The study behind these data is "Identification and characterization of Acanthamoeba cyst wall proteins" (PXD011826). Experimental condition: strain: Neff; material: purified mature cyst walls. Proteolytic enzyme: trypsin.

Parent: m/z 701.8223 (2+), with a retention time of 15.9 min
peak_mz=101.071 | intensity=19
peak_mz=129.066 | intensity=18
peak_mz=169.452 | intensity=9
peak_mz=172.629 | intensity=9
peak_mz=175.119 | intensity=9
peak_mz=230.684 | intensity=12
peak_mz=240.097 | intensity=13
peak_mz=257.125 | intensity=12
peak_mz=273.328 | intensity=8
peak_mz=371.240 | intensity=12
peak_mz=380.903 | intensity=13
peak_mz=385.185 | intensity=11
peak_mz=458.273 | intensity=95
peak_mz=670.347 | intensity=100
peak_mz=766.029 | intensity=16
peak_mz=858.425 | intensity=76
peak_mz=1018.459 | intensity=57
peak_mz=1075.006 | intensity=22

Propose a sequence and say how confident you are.
AGQQC[+57.0215]STPDSPVR
Posterior probability: 99%

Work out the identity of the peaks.
a2 101.071; b2 129.066; y1 175.119; b3-NH3 240.097; b3 257.125; y3 371.240; b4 385.185; y4 458.273; y6 670.347; y8 858.425; y9 1018.459

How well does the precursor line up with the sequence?
Expected m/z 701.8226; deviation -0.4 ppm.